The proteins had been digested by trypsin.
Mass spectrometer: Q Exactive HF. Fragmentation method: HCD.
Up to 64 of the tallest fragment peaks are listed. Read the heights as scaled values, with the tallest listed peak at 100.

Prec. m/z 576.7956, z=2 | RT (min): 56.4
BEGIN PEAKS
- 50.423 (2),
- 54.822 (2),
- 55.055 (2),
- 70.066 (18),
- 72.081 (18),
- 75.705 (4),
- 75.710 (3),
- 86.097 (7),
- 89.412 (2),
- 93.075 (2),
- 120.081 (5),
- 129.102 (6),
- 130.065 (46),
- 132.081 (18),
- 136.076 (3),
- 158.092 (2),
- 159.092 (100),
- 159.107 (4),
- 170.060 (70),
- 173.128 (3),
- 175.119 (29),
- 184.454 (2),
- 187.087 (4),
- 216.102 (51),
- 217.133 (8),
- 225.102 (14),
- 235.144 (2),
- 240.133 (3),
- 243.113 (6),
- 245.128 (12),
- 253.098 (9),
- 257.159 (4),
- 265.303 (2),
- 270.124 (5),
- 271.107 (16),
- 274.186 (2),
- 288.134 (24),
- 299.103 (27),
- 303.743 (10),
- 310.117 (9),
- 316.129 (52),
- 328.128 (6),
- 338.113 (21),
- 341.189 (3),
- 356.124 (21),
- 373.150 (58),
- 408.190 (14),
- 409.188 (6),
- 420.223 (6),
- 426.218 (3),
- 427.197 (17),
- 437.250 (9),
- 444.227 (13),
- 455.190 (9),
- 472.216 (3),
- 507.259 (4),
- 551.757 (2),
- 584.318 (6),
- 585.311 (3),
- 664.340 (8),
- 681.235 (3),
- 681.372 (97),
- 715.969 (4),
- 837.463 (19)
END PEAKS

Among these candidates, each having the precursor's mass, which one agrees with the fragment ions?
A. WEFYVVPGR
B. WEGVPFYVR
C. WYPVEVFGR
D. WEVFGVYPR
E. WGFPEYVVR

The answer is B. The b and y ions that match come to 3 for A, 10 for B, 1 for C, 3 for D and 2 for E.

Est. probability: 0.99
What each peak is: y1 (175.119), y2 (274.186), y3 (437.250), y4 (584.318), y5 (681.372), y5(2+) (341.189), y7 (837.463), b2 (316.129), b3 (373.150), b4 (472.216), y1-NH3 (158.092), y2-NH3 (257.159), y3-NH3 (420.223), y5-NH3 (664.340), a2 (288.134), int PF-CO (217.133), int PF (245.128), int PFY (408.190), int VPFY (507.259), imm. P (70.066), imm. V (72.081), imm. F (120.081), imm. Y (136.076), imm. W (159.092)